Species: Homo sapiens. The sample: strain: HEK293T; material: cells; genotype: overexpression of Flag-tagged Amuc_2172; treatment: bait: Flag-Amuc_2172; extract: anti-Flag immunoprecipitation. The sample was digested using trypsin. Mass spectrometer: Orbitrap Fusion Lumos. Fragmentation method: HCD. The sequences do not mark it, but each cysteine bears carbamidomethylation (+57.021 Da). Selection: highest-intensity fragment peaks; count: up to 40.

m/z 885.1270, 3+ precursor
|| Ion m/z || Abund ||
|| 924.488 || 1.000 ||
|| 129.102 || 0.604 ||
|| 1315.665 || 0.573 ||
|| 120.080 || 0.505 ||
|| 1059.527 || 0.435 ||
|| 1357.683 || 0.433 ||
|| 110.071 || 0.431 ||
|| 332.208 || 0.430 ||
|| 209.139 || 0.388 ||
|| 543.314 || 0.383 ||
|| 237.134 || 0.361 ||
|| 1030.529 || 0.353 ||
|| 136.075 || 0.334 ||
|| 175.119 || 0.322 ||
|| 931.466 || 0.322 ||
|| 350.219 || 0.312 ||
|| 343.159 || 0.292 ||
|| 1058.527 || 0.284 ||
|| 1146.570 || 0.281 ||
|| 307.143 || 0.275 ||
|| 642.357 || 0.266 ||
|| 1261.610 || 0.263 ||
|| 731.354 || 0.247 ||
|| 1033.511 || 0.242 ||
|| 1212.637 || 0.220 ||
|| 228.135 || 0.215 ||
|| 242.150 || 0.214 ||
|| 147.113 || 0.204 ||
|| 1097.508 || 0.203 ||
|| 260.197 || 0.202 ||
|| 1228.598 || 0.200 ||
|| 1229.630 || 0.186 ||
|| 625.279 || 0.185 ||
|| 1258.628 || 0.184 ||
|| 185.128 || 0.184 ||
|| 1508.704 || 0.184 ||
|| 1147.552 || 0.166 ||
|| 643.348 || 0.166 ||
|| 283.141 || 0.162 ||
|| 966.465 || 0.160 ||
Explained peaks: 147.113 = y1 +K; 307.143 = y2 +C; 237.134 = b2 +HV; 350.219 = b3 +I; 129.102 = y1-H2O; 332.208 = b3-H2O; 1059.527 = b20-NH3 2+; 209.139 = a2; 228.135 = internal AVG; 343.159 = internal AVGD; 110.071 = immonium H; 120.080 = immonium F
Top hit: HVIPMNPNTDDLFKAVGDGIVLCK (about even, 60%) / something else (about even, 40%)
Neutral mass: 2652.359 Da